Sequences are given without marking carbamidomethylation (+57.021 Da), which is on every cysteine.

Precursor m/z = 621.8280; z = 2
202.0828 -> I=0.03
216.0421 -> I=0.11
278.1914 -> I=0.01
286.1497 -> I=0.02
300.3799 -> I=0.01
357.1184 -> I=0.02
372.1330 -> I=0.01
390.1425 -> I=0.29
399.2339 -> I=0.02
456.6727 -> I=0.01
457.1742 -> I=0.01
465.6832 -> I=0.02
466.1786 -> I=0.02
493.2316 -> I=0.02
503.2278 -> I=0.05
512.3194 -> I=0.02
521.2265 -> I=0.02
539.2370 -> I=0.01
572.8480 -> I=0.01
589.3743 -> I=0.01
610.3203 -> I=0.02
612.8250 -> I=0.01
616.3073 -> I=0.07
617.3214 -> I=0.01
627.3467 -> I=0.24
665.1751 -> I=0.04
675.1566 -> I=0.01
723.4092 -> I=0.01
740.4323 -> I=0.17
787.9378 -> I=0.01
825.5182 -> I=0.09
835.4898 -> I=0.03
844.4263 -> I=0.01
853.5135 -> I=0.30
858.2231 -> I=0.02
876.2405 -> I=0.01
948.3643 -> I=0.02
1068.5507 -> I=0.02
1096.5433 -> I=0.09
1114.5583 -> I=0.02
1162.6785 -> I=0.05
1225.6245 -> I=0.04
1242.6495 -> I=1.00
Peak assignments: {"y(2)": 390.14, "y(3)": 503.23, "y(4)": 616.31, "y(6)": 844.43, "b(2)": 286.15, "b(3)": 399.23, "b(4)": 512.32, "b(5)": 627.35, "b(6)": 740.43, "b(7)": 853.51, "b(8)": 1096.54, "y(2)-H2O": 372.13, "y(8)-H2O": 1068.55, "b(5)-NH3": 610.32, "b(6)-NH3": 723.41, "a(7)": 825.52, "precursor-H3PO4(2+)": 572.85, "precursor-H2O(2+)": 612.83, "precursor": 1242.65, "int. LY(+79.97)": 357.12, "immonium Y(ph)": 216.04}
Top candidate: RELLDLLY(+79.97)K (very high)
Mass error: -0.5 ppm | Share of listed intensity explained: 86% | Bond coverage: 7 of 8 | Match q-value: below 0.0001 | Protein: Adenosine deaminase (ADA, P00813) | Residues: 341-349 | Residues the ladder does not order: R1-E2

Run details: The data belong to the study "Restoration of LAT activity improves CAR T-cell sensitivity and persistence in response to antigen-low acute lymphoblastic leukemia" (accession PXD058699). Sample species: Homo sapiens. Proteolytic enzyme: trypsin. Instrument: Q Exactive HF-X. Note that fragments of known charge are reported as if singly charged.